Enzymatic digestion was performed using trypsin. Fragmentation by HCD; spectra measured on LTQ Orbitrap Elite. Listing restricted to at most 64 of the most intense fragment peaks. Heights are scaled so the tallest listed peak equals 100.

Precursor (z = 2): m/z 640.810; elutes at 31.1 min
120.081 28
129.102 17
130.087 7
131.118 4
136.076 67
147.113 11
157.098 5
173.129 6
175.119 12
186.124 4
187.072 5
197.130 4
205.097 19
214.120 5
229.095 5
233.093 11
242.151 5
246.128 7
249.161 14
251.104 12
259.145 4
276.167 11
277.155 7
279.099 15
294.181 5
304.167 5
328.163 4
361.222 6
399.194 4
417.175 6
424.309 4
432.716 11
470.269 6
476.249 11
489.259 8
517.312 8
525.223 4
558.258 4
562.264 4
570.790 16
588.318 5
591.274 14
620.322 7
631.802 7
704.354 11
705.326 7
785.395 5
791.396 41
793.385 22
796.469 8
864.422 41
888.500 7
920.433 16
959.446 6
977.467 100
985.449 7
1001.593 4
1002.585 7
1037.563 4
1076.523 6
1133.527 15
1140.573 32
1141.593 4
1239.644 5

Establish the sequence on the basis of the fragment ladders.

Taking the precursor at m/z 640.810 with its charge of 2+, we get a neutral mass of 1279.605 Da.

y ladder from the C-terminus, baseline water + proton = 19.018:
y1 175.119: +156.101 = R
y3 361.222: +186.103 = a gap that could be S + V
y4 476.249: +115.027 = D
y5 591.274: +115.025 = D
y6 704.354: +113.080 = L/I
y7 791.396: +87.042 = S
y8 920.433: +129.037 = E
y9 977.467: +57.034 = G
y10 1076.523: +99.056 = V
y11 1133.527: +57.004 = G
MH+ minus the last y ion: 147.09 = F

b series, N-terminal residue first, counted from a proton (1.007):
b2 205.097: +204.090 = a gap that could be F + G
b3 304.167: +99.070 = V

Together the steps give FGVGESLDD(186.103 Da)R, with each open stretch written as its mass. L stands for leucine or isoleucine, which have the same mass.

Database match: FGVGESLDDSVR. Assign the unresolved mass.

Gap 186.103 -> SV (186.100)
The peptide's calculated mass is 1279.604 Da.

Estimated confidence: secure
Fragment annotation: 120.08 (immonium F), 175.12 (y1), 205.10 (b2), 214.12 (internal-GVG), 276.17 (a3), 304.17 (b3), 361.22 (y3), 476.25 (y4), 591.27 (y5), 631.80 (p-H2O²⁺), 704.35 (y6), 791.40 (y7), 920.43 (y8), 959.45 (y9-H2O), 977.47 (y9), 1076.52 (y10), 1133.53 (y11)